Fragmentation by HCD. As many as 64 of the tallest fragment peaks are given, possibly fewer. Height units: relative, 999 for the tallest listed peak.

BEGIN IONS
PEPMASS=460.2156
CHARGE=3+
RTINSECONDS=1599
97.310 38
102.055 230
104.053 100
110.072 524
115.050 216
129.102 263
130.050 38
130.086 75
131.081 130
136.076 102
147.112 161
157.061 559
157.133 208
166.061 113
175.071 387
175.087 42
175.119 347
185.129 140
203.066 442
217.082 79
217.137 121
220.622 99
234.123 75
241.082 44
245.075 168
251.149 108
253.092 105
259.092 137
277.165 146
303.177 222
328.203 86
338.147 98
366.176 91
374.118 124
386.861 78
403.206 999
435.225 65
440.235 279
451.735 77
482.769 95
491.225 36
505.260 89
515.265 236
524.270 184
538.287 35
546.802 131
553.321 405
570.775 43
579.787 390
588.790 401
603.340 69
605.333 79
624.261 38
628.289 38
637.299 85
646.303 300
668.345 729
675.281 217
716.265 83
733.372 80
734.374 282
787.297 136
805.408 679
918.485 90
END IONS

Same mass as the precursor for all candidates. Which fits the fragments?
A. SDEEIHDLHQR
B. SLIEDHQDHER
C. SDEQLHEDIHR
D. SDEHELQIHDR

A fits best. Per candidate, the matched b and y ions number 14 for A, 2 for B, 5 for C and 6 for D.

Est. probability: 99%
Peak assignments: 403.21 y6(2+), 668.35 y5, 805.41 y6, 110.07 immonium H, 203.07 b2, 553.32 y4, 588.79 y9(2+), 579.79 y9-H2O(2+), 175.07 a2, 175.12 y1, 646.30 y10(2+), 440.24 y3, 515.27 y8-H2O(2+), 102.06 immonium E, 303.18 y2, 524.27 y8(2+), 245.08 int DE, 277.17 y4(2+), 259.09 int EE, 374.12 int DEE, 251.15 int IH, 253.09 int HD, 220.62 y3(2+), 366.18 int IHD, 918.49 y7, 637.30 y10-H2O(2+), 217.08 int DE-CO, 241.08 int EE-H2O